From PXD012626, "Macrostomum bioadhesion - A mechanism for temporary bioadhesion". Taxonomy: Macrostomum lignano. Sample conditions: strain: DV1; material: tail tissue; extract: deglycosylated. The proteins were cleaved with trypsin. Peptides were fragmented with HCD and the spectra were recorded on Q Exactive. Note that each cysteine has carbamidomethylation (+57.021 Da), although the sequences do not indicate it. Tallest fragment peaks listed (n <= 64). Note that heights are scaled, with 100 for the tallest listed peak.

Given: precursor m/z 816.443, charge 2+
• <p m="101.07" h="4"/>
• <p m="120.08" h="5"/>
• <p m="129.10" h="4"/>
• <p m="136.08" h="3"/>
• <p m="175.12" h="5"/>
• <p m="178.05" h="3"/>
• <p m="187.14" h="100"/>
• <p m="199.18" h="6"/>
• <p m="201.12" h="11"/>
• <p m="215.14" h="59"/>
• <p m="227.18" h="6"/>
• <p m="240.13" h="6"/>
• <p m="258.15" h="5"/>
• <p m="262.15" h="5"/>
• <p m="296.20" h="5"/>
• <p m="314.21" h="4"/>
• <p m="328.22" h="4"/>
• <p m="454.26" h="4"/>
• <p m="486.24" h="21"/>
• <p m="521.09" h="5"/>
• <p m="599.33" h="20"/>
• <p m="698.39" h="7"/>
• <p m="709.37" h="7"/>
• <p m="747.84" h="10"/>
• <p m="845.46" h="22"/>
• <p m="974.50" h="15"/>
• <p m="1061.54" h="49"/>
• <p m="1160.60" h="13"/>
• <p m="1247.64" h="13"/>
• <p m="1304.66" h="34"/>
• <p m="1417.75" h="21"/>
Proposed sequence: TILGSVSEFVISHSR
Estimated confidence: secure, 99%
Formula: C72H118N20O23
Theoretical neutral mass: 1630.8679 Da
Share of listed intensity explained: 92%
Backbone bonds with an ion: 12 of 14
Measured neutral mass: 1630.871 Da
Residues the ladder does not order: T1-I2, S12-H13
Assignments:
• <p m="101.07" h="4"/> <?>
• <p m="120.08" h="5"/> <imm. F>
• <p m="129.10" h="4"/> <?>
• <p m="136.08" h="3"/> <?>
• <p m="175.12" h="5"/> <y1+>
• <p m="178.05" h="3"/> <?>
• <p m="187.14" h="100"/> <a2+>
• <p m="199.18" h="6"/> <internal IL-CO>
• <p m="201.12" h="11"/> <internal IS>
• <p m="215.14" h="59"/> <b2+>
• <p m="227.18" h="6"/> <internal IL>
• <p m="240.13" h="6"/> <internal LGS-H2O>
• <p m="258.15" h="5"/> <internal LGS>
• <p m="262.15" h="5"/> <y2+>
• <p m="296.20" h="5"/> <?>
• <p m="314.21" h="4"/> <?>
• <p m="328.22" h="4"/> <b3+>
• <p m="454.26" h="4"/> <b5-H2O+>
• <p m="486.24" h="21"/> <y4+>
• <p m="521.09" h="5"/> <?>
• <p m="599.33" h="20"/> <y5+>
• <p m="698.39" h="7"/> <y6+>
• <p m="709.37" h="7"/> <y13++>
• <p m="747.84" h="10"/> <?>
• <p m="845.46" h="22"/> <y7+>
• <p m="974.50" h="15"/> <y8+>
• <p m="1061.54" h="49"/> <y9+>
• <p m="1160.60" h="13"/> <y10+>
• <p m="1247.64" h="13"/> <y11+>
• <p m="1304.66" h="34"/> <y12+>
• <p m="1417.75" h="21"/> <y13+>